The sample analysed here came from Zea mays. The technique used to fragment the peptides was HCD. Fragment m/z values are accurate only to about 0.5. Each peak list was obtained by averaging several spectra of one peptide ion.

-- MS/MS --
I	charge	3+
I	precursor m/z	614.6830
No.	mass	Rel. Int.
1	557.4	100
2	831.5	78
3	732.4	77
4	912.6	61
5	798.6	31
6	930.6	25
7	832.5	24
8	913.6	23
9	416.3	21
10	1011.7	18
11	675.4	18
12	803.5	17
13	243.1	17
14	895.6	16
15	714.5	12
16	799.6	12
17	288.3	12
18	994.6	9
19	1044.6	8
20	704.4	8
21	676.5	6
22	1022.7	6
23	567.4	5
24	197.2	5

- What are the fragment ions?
  288.3 [y2], 557.4 [y5], 798.6 [y7], 912.6 [y8], 1011.7 [y9], 675.4 [b6], 732.4 [b7], 831.5 [b8], 416.3 [b8^2], 930.6 [b9], 1044.6 [b10], 895.6 [y8-17], 994.6 [y9-17], 714.5 [b7-18], 704.4 [a7], 803.5 [a8], 799.6 [y7+i], 832.5 [b8+i], 913.6 [y8+i]

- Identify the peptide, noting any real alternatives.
  HHESALGVVNQLVAVLR 0.99

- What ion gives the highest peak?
  The peak at m/z 557.4 belongs to y5, i.e. the last 5 residues (VAVLR), charge 1+.

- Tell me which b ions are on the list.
  b6, b7, b8, b9 and b10.